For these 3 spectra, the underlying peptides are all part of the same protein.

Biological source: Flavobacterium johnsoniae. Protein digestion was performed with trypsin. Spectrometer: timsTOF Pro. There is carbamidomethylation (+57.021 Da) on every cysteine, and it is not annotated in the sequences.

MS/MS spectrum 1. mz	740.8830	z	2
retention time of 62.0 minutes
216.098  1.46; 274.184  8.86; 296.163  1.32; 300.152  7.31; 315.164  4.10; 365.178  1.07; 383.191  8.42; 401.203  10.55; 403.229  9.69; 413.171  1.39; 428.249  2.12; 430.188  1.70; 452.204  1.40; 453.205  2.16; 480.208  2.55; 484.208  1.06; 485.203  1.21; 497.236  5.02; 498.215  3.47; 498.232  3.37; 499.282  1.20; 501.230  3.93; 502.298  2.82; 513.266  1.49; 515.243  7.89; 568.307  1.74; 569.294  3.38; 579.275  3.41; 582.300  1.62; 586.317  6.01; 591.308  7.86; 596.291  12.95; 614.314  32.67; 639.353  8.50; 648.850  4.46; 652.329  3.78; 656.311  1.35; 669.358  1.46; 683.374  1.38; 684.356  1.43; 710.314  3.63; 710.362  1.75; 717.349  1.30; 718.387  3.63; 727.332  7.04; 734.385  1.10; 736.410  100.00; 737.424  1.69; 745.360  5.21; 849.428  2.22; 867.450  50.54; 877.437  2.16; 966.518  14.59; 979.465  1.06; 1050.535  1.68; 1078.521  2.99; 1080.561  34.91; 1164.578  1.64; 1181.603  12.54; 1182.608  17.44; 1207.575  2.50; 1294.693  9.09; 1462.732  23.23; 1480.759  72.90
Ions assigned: y6 736.410; precursor 1480.759; y7 867.450; y9 1080.561; b6 614.314; y10 iso1 1182.608; y8 966.518; y10 1181.603; b4 401.203; y3 403.229; y11 1294.693; y2 274.184; y5 639.353; b4-H2O 383.191; b5 515.243; y10²⁺ 591.308; b3 300.152; a6 586.317; b7 745.360; b5-H2O 497.236; TNV internal 315.164; b5-NH3 498.215; y4 502.298; b11 1207.575; LTNV internal 428.249; y10-NH3 1164.578; y10-H2O²⁺ 582.300; TN internal 216.098; y12²⁺ 683.374; b9 979.465
Putative peptide: DALTNVMPHVEVR
Posterior probability: 0.99
Also possible: none

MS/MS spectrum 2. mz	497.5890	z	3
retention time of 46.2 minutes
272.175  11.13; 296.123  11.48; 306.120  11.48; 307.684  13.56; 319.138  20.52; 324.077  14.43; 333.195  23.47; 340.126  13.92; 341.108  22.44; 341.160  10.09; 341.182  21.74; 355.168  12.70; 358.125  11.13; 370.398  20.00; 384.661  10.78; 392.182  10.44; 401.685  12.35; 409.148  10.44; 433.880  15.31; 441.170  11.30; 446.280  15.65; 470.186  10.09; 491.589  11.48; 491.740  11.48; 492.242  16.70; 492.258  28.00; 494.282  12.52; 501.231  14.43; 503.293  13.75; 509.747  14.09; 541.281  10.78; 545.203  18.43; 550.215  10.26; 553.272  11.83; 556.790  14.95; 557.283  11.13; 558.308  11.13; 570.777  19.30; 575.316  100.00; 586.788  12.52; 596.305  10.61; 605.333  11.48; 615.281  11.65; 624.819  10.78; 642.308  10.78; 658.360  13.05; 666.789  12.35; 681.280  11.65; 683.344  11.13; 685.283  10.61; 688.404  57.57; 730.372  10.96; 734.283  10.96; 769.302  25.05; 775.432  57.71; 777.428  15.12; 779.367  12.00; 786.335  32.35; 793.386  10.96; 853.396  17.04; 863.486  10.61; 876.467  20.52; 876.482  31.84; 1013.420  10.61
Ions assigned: y4 575.316; y6 775.432; y5 688.404; b7-NH3 786.335; y7 876.482; y2 333.195; b3-NH3 341.108; b10-H2O²⁺ 570.777; y3 446.280; b3-H2O 340.126; y8-NH3²⁺ 494.282; b5 615.281; precursor-H2O³⁺ 491.589; y9-H2O²⁺ 558.308; y10²⁺ 624.819
Putative peptide: QNDEKTSLEIWK
Posterior probability: 0.99
Also possible: none

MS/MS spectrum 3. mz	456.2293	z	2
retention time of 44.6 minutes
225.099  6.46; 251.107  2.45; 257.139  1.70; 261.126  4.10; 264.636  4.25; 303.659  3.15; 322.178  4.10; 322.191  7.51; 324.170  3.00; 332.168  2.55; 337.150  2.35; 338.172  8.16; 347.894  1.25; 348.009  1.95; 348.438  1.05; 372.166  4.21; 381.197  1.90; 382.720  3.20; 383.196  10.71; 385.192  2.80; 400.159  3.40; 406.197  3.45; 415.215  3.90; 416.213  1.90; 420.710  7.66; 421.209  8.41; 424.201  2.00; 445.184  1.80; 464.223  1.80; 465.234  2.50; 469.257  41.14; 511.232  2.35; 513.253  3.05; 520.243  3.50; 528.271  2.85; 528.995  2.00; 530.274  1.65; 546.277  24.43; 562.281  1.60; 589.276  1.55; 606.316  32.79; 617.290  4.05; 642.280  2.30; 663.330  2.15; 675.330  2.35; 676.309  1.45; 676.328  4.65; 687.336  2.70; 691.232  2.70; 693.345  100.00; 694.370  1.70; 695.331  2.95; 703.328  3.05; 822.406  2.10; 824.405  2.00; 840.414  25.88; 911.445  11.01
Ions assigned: y5 693.345; y3 469.257; y4 606.316; y6 840.414; precursor 911.445; y5-H2O²⁺ 338.172; y6²⁺ 420.710; y2 322.191; SH internal 225.099; y5-NH3 676.328; FSH internal 372.166; y4²⁺ 303.659; SHFR internal 528.271; y5-H2O 675.330; y6-H2O 822.406
Putative peptide: AFSHFRF
Posterior probability: 0.99
Also possible: none

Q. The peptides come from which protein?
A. Small ribosomal subunit protein uS7 (rpsG, A5FMY4).

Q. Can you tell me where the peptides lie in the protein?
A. QNDEKTSLEIWK (54-65), DALTNVMPHVEVR (66-78), AFSHFRF (152-158).

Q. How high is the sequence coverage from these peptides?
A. Sequence coverage: 32/158 residues, 20%.